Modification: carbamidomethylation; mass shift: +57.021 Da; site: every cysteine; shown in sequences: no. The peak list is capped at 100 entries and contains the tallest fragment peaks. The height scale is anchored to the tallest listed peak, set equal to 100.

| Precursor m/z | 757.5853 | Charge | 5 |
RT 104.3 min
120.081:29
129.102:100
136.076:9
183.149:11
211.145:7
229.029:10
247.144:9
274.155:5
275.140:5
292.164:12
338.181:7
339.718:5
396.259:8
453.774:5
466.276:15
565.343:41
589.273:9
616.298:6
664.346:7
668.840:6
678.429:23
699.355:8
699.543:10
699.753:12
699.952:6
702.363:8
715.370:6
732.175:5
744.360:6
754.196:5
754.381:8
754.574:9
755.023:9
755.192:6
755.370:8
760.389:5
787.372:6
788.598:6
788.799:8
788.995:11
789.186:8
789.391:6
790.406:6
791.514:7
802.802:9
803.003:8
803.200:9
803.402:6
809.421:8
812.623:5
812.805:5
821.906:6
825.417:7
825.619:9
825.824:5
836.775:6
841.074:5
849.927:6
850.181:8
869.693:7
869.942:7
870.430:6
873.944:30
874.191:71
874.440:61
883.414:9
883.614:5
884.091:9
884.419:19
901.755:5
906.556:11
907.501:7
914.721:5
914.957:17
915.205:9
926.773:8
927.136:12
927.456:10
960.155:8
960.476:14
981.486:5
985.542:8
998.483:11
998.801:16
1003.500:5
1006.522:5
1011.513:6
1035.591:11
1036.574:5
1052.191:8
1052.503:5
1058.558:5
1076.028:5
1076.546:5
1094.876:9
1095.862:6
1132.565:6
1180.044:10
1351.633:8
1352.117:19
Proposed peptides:
#1 KYPLEEFVKENQQEEARCLEEVEDLIVKYR [99%]
Chemical formula: C167H263N43O55S
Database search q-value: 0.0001
Taxon: Homo sapiens
Measured neutral mass: 3782.890 Da
Residues whose order the peaks leave open: K1-Y2, F7-V8, K9-Q13, E15-E20, Y29-R30
Peaks accounted for: 120.081 [immonium F] | 136.076 [immonium Y] | 274.155 [b2-H2O] | 275.140 [b2-NH3] | 292.164 [b2] | 338.181 [y2] | 339.718 [y5++] | 396.259 [y6++] | 453.774 [y7++] | 466.276 [y3] | 565.343 [y4] | 616.298 [internal PLEEF] | 678.429 [y5] | 699.355 [y28^5] | 715.370 [internal PLEEFV] | 760.389 [b6] | 791.514 [y6] | 841.074 [b20+++] | 884.091 [b21+++] | 884.419 [b21+++ isotope] | 998.483 [b24+++] | 1006.522 [b8] | 1011.513 [y16++] | 1035.591 [y8] | 1076.028 [y17++] | 1094.876 [y26+++] | 1132.565 [y27+++]

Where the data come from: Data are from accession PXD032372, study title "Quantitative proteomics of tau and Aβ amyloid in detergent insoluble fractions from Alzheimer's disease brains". This one is from Homo sapiens. The sample: material: frontal cortex; clinical group: Alzheimer's disease. Digested with Lys-N. Mass spectrometer Orbitrap Eclipse, fragmentation HCD.